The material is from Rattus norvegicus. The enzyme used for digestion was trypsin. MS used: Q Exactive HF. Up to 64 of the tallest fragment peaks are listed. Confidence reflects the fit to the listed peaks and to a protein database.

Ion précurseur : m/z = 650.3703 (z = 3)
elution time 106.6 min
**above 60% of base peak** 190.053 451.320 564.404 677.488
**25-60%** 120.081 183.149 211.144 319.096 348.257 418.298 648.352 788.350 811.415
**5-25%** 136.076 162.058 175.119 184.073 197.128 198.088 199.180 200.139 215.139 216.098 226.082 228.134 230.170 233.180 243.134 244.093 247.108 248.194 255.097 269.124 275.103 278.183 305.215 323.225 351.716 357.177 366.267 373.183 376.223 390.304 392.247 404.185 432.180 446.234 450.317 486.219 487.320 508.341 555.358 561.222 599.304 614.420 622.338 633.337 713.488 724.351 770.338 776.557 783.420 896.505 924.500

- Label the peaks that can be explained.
  162.058 is a1, 190.053 is b1, 255.097 is b2-CH4SO, 305.215 is whole tag, 319.096 is b2, 357.177 is internal-LEN, 404.185 is a3, 432.180 is b3, 451.320 is y1, 486.219 is internal-ELEN, 487.320 is y6-H2O 2+, 561.222 is b4, 564.404 is y2, 677.488 is y3, 724.351 is b6-CH4SO, 770.338 is b6-H2O, 776.557 is y4, 788.350 is b6

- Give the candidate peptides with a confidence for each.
  [Acetyl]-M[Oxidation]ELENIVANTVLLK[TMTpro] - confident, 99%

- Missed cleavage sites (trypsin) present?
  Zero missed sites.